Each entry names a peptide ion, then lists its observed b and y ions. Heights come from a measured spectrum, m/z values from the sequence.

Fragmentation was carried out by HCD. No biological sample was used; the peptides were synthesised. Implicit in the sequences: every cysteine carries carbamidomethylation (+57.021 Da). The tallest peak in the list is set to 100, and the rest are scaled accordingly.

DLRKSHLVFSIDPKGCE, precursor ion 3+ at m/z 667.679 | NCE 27
148.060 18 y1
229.118 5 b2
308.091 4 y2
365.113 6 y3
369.206 7 b6²⁺
425.748 45 b7²⁺
475.283 100 b8²⁺
493.208 3 y4
548.817 44 b9²⁺
590.260 95 y5
592.333 24 b10²⁺
632.816 3 y11²⁺
648.875 23 b11²⁺
705.287 15 y6
706.388 85 b12²⁺
737.405 7 b6
818.371 11 y7
818.962 5 b14²⁺
847.473 6 b15²⁺
850.489 4 b7
905.403 27 y8
949.558 5 b8
1052.472 43 y9
1151.540 7 y10

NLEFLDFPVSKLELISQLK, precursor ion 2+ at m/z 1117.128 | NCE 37
147.113 7 y1
228.134 100 b2
260.197 16 y2
357.177 84 b3
475.287 30 y4
504.245 23 b4
588.372 7 y5
701.456 9 y6
830.498 10 y7
943.582 6 y8
1354.830 36 y12

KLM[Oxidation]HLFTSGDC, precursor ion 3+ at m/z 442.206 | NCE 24
179.048 70 y1
242.186 1 b2
294.075 8 y2
320.186 2 b5²⁺
351.097 1 y3
389.222 2 b3
393.720 6 b6²⁺
438.129 1 y4
444.244 14 b7²⁺
487.760 8 b8²⁺
516.271 16 b9²⁺
526.281 6 b4
573.784 100 b10²⁺
639.365 8 b5
786.433 8 b6
887.481 2 b7

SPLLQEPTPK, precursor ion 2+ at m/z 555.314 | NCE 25
147.113 2 y1
185.092 35 b2
244.166 29 y2
298.176 62 b3
345.213 3 y3
350.187 2 y6²⁺
406.729 3 y7²⁺
411.260 35 b4
442.266 27 y4
463.271 15 y8²⁺
511.798 70 y9²⁺
539.319 15 b5
571.309 29 y5
668.361 20 b6
699.367 100 y6
765.414 1 b7
812.451 79 y7
866.462 12 b8
925.535 50 y8
963.515 1 b9
1022.588 1 y9

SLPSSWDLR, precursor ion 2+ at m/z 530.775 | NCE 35
175.119 33 y1
201.123 36 b2
288.203 100 y2
403.230 31 y3
430.717 99 y7²⁺
589.309 18 y4
676.341 53 y5
763.373 79 y6
860.426 92 y7

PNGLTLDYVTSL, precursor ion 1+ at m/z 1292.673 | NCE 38
212.103 36 b2
269.124 100 b3
382.208 28 b4
483.256 12 b5
711.367 16 b7